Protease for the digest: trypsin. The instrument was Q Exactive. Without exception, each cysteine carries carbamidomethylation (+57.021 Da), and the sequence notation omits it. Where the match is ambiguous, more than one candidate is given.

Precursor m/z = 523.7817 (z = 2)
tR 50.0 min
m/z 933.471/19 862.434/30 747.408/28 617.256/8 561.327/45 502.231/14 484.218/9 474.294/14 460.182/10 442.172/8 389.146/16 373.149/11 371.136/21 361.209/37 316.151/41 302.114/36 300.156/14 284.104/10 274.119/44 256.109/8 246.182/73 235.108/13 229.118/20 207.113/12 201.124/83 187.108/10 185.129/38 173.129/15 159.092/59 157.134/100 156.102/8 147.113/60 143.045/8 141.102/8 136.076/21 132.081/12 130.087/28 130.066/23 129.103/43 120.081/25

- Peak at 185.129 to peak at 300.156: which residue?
  Observed difference: 115.027. Matching residue: aspartate (D). Residue mass: 115.027.

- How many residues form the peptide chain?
  Residues: 9.

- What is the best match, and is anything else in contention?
  #1 LADWSIDVK - confident, 99%

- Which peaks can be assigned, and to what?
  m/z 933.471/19 [y8+] 862.434/30 [y7+] 747.408/28 [y6+] 617.256/8 [?] 561.327/45 [y5+] 502.231/14 [int. DWSI] 484.218/9 [?] 474.294/14 [y4+] 460.182/10 [int. ADWS] 442.172/8 [?] 389.146/16 [int. DWS] 373.149/11 [int. ADW] 371.136/21 [int. DWS-H2O] 361.209/37 [y3+] 316.151/41 [int. SID] 302.114/36 [int. DW] 300.156/14 [b3+] 284.104/10 [?] 274.119/44 [int. WS] 256.109/8 [int. WS-H2O] 246.182/73 [y2+] 235.108/13 [?] 229.118/20 [int. ID] 207.113/12 [?] 201.124/83 [int. SI] 187.108/10 [?] 185.129/38 [b2+] 173.129/15 [int. SI-CO] 159.092/59 [Imm-W] 157.134/100 [a2+] 156.102/8 [?] 147.113/60 [y1+] 143.045/8 [?] 141.102/8 [?] 136.076/21 [?] 132.081/12 [?] 130.087/28 [y1-NH3+] 130.066/23 [?] 129.103/43 [y1-H2O+] 120.081/25 [?]

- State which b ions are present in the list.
  b2 and b3.

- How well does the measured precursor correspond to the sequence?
  Theory gives m/z 523.7795; the error is then +4.2 ppm.

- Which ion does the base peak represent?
  m/z 157.134 represents a2+, namely the first 2 residues (LA), charge 1+, minus CO.